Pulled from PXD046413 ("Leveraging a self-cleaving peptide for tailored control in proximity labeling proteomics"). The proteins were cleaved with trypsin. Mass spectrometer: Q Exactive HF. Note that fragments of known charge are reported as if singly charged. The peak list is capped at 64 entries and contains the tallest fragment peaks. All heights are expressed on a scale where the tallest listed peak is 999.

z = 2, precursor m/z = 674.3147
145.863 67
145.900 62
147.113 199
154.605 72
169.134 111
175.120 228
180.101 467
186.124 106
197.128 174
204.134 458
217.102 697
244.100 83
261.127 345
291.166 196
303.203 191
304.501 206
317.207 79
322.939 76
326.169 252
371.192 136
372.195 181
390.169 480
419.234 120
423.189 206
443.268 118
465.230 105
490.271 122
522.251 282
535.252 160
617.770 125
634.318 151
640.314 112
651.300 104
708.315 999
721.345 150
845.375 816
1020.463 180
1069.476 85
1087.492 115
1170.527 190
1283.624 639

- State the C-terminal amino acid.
  It is lysine (K).

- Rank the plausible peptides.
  {"LM(+15.99)ELHGEGSSSGK": "almost certain"}

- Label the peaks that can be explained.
  147.113 = y1; 186.124 = y2-18; 197.128 = b2-64; 204.134 = y2; 261.127 = b2; 291.166 = y3; 326.169 = b3-64; 390.169 = b3; 423.189 = y9^2; 465.230 = y5; 522.251 = y6; 535.252 = y11-18^2; 617.770 = y12^2; 640.314 = b5; 651.300 = y7; 708.315 = y8; 845.375 = y9; 1087.492 = y11

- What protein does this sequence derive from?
  Small ribosomal subunit protein eS1 (RPS3A, P61247), residues 228 to 240.

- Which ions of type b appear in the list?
  b2, b3 and b5.

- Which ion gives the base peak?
  What appears at m/z 708.315 is y8, namely the last 8 residues (GEGSSSGK), charge 1+.